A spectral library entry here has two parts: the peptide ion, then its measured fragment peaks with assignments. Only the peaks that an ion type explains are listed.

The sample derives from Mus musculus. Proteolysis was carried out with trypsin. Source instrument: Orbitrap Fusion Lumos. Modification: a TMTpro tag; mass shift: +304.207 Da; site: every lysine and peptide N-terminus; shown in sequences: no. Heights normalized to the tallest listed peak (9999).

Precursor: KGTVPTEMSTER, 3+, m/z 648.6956
950.42, 9999 = y_8; 175.12, 6515 = y_1
1207.56, 4258 = y_11; 623.28, 3883 = y_5
895.58, 3701 = b_3; 994.65, 3387 = b_4
1321.79, 2570 = b_7; 305.21, 2011 = cleaved tag
328.15, 1662 = internal-PTE; 1049.49, 1622 = y_9
966.66, 1567 = a_4; 867.59, 1132 = a_3
492.24, 1067 = y_4; 369.26, 900 = b_1^2+
304.16, 896 = y_2; 459.19, 879 = internal-PTEM
853.37, 850 = y_7; 158.09, 818 = y_1-NH3
397.77, 668 = b_2^2+; 1150.54, 656 = y_10
287.13, 618 = y_2-NH3; 932.41, 611 = y_8-H2O
112.09, 577 = Imm-R-NH3; 310.14, 518 = internal-PTE-H2O
1192.75, 511 = b_6; 770.43, 460 = b_9^2+
752.32, 404 = y_6; 642.69, 378 = precursor-H2O^3+
Reliability: near certain

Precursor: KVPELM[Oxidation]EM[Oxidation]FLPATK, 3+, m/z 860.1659
720.46, 9999 = y_4; 451.32, 4946 = y_1
305.21, 2957 = cleaved tag; 552.37, 2708 = y_2
737.52, 1932 = b_1; 836.59, 1510 = b_2
623.40, 1393 = y_3; 1062.68, 864 = b_4
1451.85, 831 = b_7; 833.54, 822 = y_5
369.26, 650 = b_1^2+; 120.08, 552 = Imm-F
487.22, 550 = internal-PELM[Oxidation]; 808.59, 524 = a_2
1322.80, 469 = b_6
Reliability: near certain

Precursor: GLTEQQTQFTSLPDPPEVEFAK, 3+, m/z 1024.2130
1220.68, 9999 = y_8; 451.32, 4753 = y_1
833.47, 3895 = b_5; 705.41, 3703 = b_4
961.53, 3241 = b_6; 576.37, 3188 = b_3
669.42, 3100 = y_3; 1044.56, 3052 = b_7-H2O
522.36, 2544 = y_2; 1190.63, 2123 = b_8
1062.57, 2119 = b_7; 1432.76, 2088 = y_10
1123.62, 1949 = y_7; 1337.70, 1776 = b_9
798.47, 1750 = y_4; 475.32, 1323 = b_2
213.09, 1248 = internal-PD; 1026.57, 1161 = y_6
305.21, 954 = cleaved tag; 552.26, 856 = internal-PPEVE
677.41, 827 = a_4; 423.22, 809 = internal-LPDP
1525.78, 809 = b_11; 324.16, 771 = internal-PPE
230.11, 735 = internal-QT; 897.53, 729 = y_5
120.08, 559 = Imm-F
Reliability: near certain